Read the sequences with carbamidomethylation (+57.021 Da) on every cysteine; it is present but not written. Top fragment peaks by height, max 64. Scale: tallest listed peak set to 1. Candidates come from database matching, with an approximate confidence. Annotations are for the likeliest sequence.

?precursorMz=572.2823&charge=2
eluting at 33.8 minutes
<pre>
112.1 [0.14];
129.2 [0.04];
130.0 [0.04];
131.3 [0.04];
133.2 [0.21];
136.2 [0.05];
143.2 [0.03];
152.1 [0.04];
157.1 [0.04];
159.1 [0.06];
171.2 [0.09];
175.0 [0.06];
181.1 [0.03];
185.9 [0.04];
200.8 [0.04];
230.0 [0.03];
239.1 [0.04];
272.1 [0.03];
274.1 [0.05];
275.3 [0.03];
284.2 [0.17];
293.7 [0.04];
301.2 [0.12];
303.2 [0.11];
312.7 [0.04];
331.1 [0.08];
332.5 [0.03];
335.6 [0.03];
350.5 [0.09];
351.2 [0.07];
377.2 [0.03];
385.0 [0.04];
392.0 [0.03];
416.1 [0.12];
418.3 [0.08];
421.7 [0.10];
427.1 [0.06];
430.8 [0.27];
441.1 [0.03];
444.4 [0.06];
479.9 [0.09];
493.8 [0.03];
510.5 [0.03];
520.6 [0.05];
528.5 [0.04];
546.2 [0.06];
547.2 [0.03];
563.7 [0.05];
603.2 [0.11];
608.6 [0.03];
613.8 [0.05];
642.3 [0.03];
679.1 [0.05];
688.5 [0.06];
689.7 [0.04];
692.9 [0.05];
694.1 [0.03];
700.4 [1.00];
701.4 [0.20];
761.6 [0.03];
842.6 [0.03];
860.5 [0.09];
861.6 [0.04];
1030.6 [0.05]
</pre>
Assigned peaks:
700.4 → y7
430.8 → y8^2
701.4 → y7 M+1
284.2 → b3
416.1 → a4
303.2 → y3
603.2 → y6
421.7 → y8-H2O^2
171.2 → b2
350.5 → y7^2
860.5 → y8
418.3 → y4
175.0 → y1
546.2 → y5
444.4 → b4
1030.6 → y10
861.6 → y8 M+1
157.1 → y1-H2O
143.2 → a2
Putative peptide: LGLCPGQDAGR (prob. 0.99)
PTMs: only the fixed ones
Chemical formula: C46H78N16O16S
Monoisotopic mass: 1142.5502 Da
Mass error: -0.2 ppm
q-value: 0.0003
Observed mass: 1142.550 Da
Stretches of unproven order: A9-G10

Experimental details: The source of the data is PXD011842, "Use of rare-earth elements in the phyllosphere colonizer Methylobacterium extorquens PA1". The biological source of the sample is Methylorubrum extorquens PA1. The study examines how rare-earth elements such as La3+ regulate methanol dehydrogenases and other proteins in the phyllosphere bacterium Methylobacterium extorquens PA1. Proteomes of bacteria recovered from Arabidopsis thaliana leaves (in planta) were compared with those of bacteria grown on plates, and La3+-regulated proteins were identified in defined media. Recorded for this sample: strain: PA1; material: bacterial cells. The protein sample was treated with trypsin for digestion. The mass spectrometer used was Orbitrap Fusion, with HCD as the fragmentation method. Fragments were measured at unit resolution, so match them within 0.5 m/z.